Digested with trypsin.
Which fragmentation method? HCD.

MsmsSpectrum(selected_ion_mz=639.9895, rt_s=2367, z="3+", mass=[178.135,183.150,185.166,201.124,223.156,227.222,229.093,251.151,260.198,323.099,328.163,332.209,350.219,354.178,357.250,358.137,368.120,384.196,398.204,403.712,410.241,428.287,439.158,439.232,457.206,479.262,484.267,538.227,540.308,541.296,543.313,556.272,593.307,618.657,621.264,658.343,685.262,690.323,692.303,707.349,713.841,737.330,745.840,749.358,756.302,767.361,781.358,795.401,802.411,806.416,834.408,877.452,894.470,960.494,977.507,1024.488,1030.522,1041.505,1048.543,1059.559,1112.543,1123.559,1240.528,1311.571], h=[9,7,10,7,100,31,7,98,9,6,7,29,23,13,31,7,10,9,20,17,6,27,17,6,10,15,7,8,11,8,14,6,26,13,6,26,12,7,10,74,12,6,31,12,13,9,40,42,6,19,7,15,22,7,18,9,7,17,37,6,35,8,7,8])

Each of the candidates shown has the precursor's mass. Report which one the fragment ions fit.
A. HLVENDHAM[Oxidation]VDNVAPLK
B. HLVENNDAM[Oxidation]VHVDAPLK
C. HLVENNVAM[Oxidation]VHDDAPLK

Chosen: C (HLVENNVAM[Oxidation]VHDDAPLK).

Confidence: 99%
Marked peaks:
- y2, 260.198
- y3, 357.250
- y4, 428.287
- y5, 543.313
- y6, 658.343
- y7, 795.401
- y7++, 398.204
- y8, 894.470
- y9, 1041.505
- y10, 1112.543
- y15++, 834.408
- b2, 251.151
- b3, 350.219
- b4, 479.262
- b5, 593.307
- b6, 707.349
- b6++, 354.178
- b7, 806.416
- b7++, 403.712
- b8, 877.452
- b8++, 439.232
- b9, 1024.488
- b10, 1123.559
- b13++, 745.840
- b14++, 781.358
- y9-CH4SO, 977.507
- y10-CH4SO, 1048.543
- y15-CH4SO++, 802.411
- b3-H2O, 332.209
- b6-NH3, 690.323
- b9-CH4SO, 960.494
- b10-CH4SO, 1059.559
- b13-NH3++, 737.330
- a2, 223.156
- prec-CH4SO+++, 618.657
- int(NN), 229.093
- int(NNV), 328.163
- int(ENN), 358.137
- int(HDD), 368.120
- int(HDDA), 439.158
- int(VENN), 457.206